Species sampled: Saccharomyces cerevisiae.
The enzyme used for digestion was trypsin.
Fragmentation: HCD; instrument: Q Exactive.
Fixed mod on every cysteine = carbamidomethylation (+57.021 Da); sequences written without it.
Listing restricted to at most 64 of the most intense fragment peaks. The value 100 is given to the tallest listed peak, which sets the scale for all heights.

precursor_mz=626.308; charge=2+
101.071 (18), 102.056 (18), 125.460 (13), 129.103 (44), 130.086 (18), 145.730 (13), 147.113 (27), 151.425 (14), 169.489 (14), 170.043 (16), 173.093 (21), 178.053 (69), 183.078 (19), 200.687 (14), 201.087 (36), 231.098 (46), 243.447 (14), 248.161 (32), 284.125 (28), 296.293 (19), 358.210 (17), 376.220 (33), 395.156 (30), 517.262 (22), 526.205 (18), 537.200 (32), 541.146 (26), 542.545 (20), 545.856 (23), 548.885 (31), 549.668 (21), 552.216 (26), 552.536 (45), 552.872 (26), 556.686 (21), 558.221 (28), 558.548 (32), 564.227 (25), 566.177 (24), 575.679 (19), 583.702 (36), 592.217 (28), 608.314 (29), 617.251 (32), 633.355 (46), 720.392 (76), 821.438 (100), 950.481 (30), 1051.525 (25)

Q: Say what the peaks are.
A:
y1 +K: 147.113
y2 +T: 248.161
y3 +Q: 376.220
y6 +SAV: 633.355
y7 +S: 720.392
y8 +T: 821.438
y9 +E: 950.481
y10 +T: 1051.525
b2 +EA: 201.087
y1-H2O: 129.103
y1-NH3: 130.086
y3-H2O: 358.210
y10-H2O^2: 517.262
b2-H2O: 183.078
b3-H2O: 284.125
a1: 102.056
a2: 173.093
immonium Q: 101.071

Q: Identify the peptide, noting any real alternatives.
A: EATETSSAVQTK (99%)

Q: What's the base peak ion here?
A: m/z 821.438 represents y8, namely the last 8 residues (TSSAVQTK), charge 1+.

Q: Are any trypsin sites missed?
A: Count: 0.

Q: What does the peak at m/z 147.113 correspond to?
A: The m/z 147.113 peak is y1, meaning the last residue (K), charge 1+.

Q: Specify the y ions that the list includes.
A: y1, y2, y3, y6, y7, y8, y9 and y10.